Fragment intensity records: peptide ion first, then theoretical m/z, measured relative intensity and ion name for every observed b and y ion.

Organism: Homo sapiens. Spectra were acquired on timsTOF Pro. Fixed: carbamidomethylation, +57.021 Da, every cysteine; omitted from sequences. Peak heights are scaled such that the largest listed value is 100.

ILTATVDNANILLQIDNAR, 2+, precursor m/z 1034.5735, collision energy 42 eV
pico m/z 227.175, int. 10 <b(2)> / pico m/z 246.156, int. 15 <y(2)> / pico m/z 328.223, int. 12 <b(3)> / pico m/z 360.199, int. 24 <y(3)> / pico m/z 399.260, int. 31 <b(4)> / pico m/z 475.226, int. 53 <y(4)> / pico m/z 500.308, int. 10 <b(5)> / pico m/z 588.310, int. 65 <y(5)> / pico m/z 599.376, int. 30 <b(6)> / pico m/z 714.403, int. 10 <b(7)> /
pico m/z 716.369, int. 100 <y(6)> / pico m/z 828.446, int. 14 <b(8)> / pico m/z 829.453, int. 52 <y(7)> / pico m/z 899.483, int. 18 <b(9)> / pico m/z 942.537, int. 30 <y(8)> / pico m/z 1013.526, int. 15 <b(10)> / pico m/z 1055.621, int. 22 <y(9)> / pico m/z 1126.610, int. 13 <b(11)> / pico m/z 1169.664, int. 13 <y(10)> / pico m/z 1239.694, int. 10 <b(12)> /
pico m/z 1240.701, int. 15 <y(11)> / pico m/z 1352.778, int. 10 <b(13)> / pico m/z 1354.744, int. 6 <y(12)> / pico m/z 1469.771, int. 8 <y(13)> / pico m/z 1568.839, int. 9 <y(14)> / pico m/z 1593.921, int. 3 <b(15)> / pico m/z 1669.887, int. 8 <y(15)>

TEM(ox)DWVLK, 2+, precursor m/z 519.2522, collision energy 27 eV
pico m/z 231.098, int. 90 <b(2)> / pico m/z 260.197, int. 100 <y(2)> / pico m/z 359.265, int. 52 <y(3)> / pico m/z 378.133, int. 51 <b(3)> / pico m/z 493.160, int. 54 <b(4)> / pico m/z 545.345, int. 86 <y(4)> / pico m/z 660.372, int. 78 <y(5)> / pico m/z 679.239, int. 45 <b(5)> / pico m/z 778.308, int. 38 <b(6)> / pico m/z 807.407, int. 38 <y(6)> /
pico m/z 936.450, int. 91 <y(7)>

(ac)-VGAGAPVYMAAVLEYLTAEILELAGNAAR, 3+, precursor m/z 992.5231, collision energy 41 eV
pico m/z 431.236, int. 49 <y(4)> / pico m/z 488.258, int. 61 <y(5)> / pico m/z 559.295, int. 100 <y(6)> / pico m/z 672.379, int. 58 <y(7)> / pico m/z 801.421, int. 60 <y(8)> / pico m/z 867.457, int. 61 <y(16)(2+)> / pico m/z 914.505, int. 39 <y(9)>

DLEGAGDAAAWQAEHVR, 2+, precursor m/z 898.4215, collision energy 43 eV
pico m/z 358.161, int. 16 <b(3)> / pico m/z 411.246, int. 47 <y(3)> / pico m/z 415.182, int. 99 <b(4)> / pico m/z 486.219, int. 40 <b(5)> / pico m/z 540.289, int. 71 <y(4)> / pico m/z 543.241, int. 41 <b(6)> / pico m/z 611.326, int. 36 <y(5)> / pico m/z 658.268, int. 70 <b(7)> / pico m/z 729.305, int. 76 <b(8)> / pico m/z 739.385, int. 52 <y(6)> /
pico m/z 800.342, int. 100 <b(9)> / pico m/z 871.379, int. 77 <b(10)> / pico m/z 925.464, int. 31 <y(7)> / pico m/z 996.501, int. 47 <y(8)> / pico m/z 1057.458, int. 31 <b(11)> / pico m/z 1067.538, int. 37 <y(9)> / pico m/z 1138.575, int. 8 <y(10)> / pico m/z 1310.624, int. 7 <y(12)>

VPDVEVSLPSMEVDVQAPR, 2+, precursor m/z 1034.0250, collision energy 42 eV
pico m/z 540.266, int. 33 <b(5)> / pico m/z 570.336, int. 16 <y(5)> / pico m/z 639.335, int. 35 <b(6)> / pico m/z 784.431, int. 100 <y(7)> / pico m/z 839.451, int. 63 <b(8)> / pico m/z 1228.599, int. 70 <y(11)>

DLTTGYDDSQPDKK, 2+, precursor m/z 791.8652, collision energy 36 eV
pico m/z 229.118, int. 42 <b(2)> / pico m/z 275.208, int. 34 <y(2)> / pico m/z 330.166, int. 50 <b(3)> / pico m/z 487.287, int. 100 <y(4)> / pico m/z 651.298, int. 7 <b(6)> / pico m/z 702.378, int. 23 <y(6)> / pico m/z 817.405, int. 52 <y(7)> / pico m/z 881.352, int. 30 <b(8)> / pico m/z 932.432, int. 13 <y(8)> / pico m/z 1095.495, int. 41 <y(9)> /
pico m/z 1096.443, int. 15 <b(10)> / pico m/z 1152.517, int. 29 <y(10)> / pico m/z 1253.564, int. 22 <y(11)> / pico m/z 1354.612, int. 12 <y(12)>

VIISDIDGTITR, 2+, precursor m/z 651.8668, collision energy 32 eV
pico m/z 213.160, int. 74 <b(2)> / pico m/z 413.276, int. 49 <b(4)> / pico m/z 528.303, int. 73 <b(5)> / pico m/z 547.320, int. 98 <y(5)> / pico m/z 641.387, int. 53 <b(6)> / pico m/z 662.347, int. 100 <y(6)> / pico m/z 756.414, int. 79 <b(7)> / pico m/z 775.431, int. 54 <y(7)> / pico m/z 890.458, int. 47 <y(8)> / pico m/z 977.490, int. 45 <y(9)> /
pico m/z 1090.574, int. 66 <y(10)>